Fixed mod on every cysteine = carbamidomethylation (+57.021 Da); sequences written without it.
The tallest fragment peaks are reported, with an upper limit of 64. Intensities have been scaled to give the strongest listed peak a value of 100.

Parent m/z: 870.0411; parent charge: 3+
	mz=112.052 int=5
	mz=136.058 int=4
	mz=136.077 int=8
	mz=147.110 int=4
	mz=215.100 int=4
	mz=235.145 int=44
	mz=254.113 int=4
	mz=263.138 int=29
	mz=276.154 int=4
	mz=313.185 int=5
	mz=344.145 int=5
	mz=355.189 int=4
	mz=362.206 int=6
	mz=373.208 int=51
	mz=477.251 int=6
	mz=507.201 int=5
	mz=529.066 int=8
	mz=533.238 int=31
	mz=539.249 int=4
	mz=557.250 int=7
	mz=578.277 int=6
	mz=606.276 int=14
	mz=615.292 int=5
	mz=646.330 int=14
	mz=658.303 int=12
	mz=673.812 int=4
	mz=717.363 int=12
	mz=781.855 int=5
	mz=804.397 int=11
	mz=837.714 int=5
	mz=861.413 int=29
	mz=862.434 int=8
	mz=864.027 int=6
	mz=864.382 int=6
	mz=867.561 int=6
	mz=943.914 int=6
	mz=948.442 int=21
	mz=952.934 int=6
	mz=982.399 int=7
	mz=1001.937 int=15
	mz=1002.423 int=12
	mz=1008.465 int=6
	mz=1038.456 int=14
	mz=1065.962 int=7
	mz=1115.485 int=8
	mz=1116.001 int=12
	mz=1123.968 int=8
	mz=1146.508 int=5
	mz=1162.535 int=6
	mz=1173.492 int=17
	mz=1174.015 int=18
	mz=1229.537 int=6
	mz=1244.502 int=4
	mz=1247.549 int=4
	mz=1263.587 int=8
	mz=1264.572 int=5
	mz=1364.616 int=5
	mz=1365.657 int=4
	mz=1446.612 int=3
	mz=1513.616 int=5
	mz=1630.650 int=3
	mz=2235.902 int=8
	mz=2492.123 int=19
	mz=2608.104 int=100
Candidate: YVVDEPSKDETTS[+79.9663]ESGSALCPEK (0.80) / YVVDEPSKDETT[+79.9663]SESGSALCPEK (0.15)
The doubt is over which residue is modified.
Peak labels (best match): 147.110 y1 +K; 276.154 y2 +E; 373.208 y3 +P; 533.238 y4 +C; 646.330 y5 +L; 717.363 y6 +A; 804.397 y7 +S; 861.413 y8 +G; 948.442 y9 +S; 539.249 y10(2+) +E; 1244.502 y11 +S[+79.9663]; 1001.937 y18(2+); 1123.968 y20(2+) +DE; 1173.492 y21(2+) +V; 263.138 b2 +YV; 362.206 b3 +V; 606.276 b5 +DE; 1162.535 b10; 1263.587 b11 +T; 1364.616 b12 +T; 1038.456 b19(2+); 2235.902 b20 +C; 1146.508 y11-H3PO4; 1247.549 y12-H3PO4; 952.934 y18-H3PO4(2+); 1174.015 y22-H3PO4(2+); 673.812 b12-H2O(2+); 1513.616 b13-H2O; 781.855 b14-H3PO4(2+); 235.145 a2; 864.027 prec-H2O(3+); 2608.104 prec; 313.185 internal PSK; 344.145 internal VDE; 658.303 internal PSKDET; 136.077 imm(Y)

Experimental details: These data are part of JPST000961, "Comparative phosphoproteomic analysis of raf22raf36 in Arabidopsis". Sample origin: Arabidopsis thaliana. Protease: trypsin. Instrument | TripleTOF 5600.